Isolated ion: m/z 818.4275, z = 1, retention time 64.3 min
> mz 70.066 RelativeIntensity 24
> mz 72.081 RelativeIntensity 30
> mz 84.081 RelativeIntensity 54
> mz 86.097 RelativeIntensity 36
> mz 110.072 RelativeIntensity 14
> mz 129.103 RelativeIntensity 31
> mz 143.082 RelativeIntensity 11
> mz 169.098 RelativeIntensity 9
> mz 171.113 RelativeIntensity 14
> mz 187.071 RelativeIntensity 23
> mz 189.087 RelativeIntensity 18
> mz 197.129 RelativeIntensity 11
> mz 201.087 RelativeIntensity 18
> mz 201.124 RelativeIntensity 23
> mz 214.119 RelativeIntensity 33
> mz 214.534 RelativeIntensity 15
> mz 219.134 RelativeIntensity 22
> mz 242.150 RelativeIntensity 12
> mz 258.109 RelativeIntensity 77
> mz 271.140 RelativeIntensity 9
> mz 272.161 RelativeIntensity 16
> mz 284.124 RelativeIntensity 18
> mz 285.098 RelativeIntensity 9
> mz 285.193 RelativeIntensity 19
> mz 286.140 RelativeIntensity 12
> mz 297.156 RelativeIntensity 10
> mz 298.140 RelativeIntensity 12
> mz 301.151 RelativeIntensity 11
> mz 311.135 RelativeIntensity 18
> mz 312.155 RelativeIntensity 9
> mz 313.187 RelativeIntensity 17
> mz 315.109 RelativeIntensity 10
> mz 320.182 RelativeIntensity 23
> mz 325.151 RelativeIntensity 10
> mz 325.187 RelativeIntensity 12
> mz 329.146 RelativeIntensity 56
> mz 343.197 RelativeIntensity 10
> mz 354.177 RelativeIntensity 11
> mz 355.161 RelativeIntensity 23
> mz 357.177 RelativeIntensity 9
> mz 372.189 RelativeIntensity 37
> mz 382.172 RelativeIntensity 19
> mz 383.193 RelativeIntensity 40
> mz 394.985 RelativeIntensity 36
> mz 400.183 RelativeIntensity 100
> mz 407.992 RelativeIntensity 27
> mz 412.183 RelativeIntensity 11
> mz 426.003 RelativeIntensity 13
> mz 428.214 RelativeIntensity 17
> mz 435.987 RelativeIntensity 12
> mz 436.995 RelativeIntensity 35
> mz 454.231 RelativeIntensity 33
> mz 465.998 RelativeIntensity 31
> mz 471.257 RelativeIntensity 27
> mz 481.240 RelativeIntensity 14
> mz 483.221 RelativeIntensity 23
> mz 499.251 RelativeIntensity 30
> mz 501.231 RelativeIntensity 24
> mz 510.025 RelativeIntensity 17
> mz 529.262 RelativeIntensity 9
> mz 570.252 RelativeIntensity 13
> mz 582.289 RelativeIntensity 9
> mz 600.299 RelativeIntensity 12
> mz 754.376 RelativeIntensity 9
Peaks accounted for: 72.081 is imm. V, 86.097 is imm. L/I, 187.071 is b2, 201.124 is y2-H2O, 214.119 is int AAA, 219.134 is y2, 242.150 is int AAV, 258.109 is b3, 272.161 is int AVT, 301.151 is a4, 311.135 is b4-H2O, 313.187 is int AAAV, 320.182 is y3, 329.146 is b4, 343.197 is int AAVT, 372.189 is a5, 382.172 is b5-H2O, 400.183 is b5, 471.257 is a6, 481.240 is b6-H2O, 499.251 is b6, 582.289 is b7-H2O, 600.299 is b7
Peptide candidates: {"GEAAAVTSL": 0.90, "AQEAVTLS": 0.05}
More than one peptide fits the precursor and some of the fragments.
Calculated mass: 817.4181 Da | Share of listed intensity explained: 47% | Cleavages seen: 6 of 8 | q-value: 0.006 | Precursor neutral mass: 817.420 Da

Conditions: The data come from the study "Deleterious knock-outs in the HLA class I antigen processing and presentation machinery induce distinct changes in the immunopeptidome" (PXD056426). This sample is of Homo sapiens origin. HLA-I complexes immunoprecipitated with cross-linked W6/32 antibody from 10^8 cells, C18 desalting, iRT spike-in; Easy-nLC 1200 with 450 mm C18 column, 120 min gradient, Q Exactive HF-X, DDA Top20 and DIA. Conditions of this sample: strain: HAP1; material: cultured cells; extract: HLA class I immunopeptides (W6/32 immunoprecipitation). No protease step here; the peptides were measured undigested. The experiment used HCD for fragmentation.